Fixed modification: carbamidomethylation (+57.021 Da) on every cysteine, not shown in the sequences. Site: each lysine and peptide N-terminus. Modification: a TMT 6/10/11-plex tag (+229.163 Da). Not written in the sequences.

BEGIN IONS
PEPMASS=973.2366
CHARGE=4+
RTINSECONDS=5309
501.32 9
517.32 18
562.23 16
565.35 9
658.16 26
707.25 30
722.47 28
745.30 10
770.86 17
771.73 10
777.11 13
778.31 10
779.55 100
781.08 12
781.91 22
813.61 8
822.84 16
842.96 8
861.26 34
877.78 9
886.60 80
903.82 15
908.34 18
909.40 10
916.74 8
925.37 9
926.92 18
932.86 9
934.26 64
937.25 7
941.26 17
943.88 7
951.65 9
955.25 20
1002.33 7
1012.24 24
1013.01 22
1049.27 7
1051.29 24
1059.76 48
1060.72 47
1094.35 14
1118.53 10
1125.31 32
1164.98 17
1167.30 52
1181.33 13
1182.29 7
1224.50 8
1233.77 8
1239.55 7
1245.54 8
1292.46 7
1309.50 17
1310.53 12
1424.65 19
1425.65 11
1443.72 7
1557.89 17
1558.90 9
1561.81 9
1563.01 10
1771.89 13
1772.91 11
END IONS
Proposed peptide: KVGEEQGQENPPDHDPIHDQSWYLDQTLR - 99%
Mods: only the fixed ones | Precursor mass error: +2.6 ppm | Matched intensity: 72% | Measured neutral mass: 3888.917 Da | Residues the ladder does not order: K1-E5, G7-Q8, P12-D13, P16-I17, L24-D25, Q26-L28
Peak annotations: 501.32 (b5^2); 517.32 (y4); 565.35 (b6^2); 658.16 (b8^2); 707.25 (b15^3); 722.47 (b9^2); 745.30 (y6); 777.11 (b17^3); 779.55 (b10^2); 822.84 (b18^3); 861.26 (b19^3); 886.60 (y14^2); 903.82 (b20^3); 908.34 (y7); 909.40 (y7 isotope); 932.86 (b21^3); 934.26 (b13^2); 943.88 (y15^2); 1002.33 (b14^2); 1049.27 (b23^3); 1059.76 (b15^2); 1094.35 (y8); 1118.53 (y18^2); 1125.31 (b25^3); 1164.98 (b17^2); 1167.30 (y19^2); 1181.33 (y9); 1182.29 (y9 isotope); 1233.77 (b18^2); 1239.55 (b28^3); 1292.46 (y10-NH3); 1309.50 (y10); 1310.53 (y10 isotope); 1424.65 (y11); 1425.65 (y11 isotope); 1443.72 (b9); 1557.89 (b10); 1558.90 (b10 isotope); 1561.81 (y12); 1563.01 (y12 isotope); 1771.89 (y14); 1772.91 (y14 isotope)

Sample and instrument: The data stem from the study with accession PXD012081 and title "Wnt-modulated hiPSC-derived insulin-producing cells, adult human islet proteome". organism=Homo sapiens. Experimental condition: run type: fraction series; material: hiPSC-derived pancreatic endocrine cells and adult pancreatic islets (mixed in TMT pool); extract: basic pH reversed-phase peptide fraction. The peptides result from digestion with trypsin. Precursors were fragmented using CID; instrument: Orbitrap Fusion. Expect fragment mass errors of up to 0.5 m/z.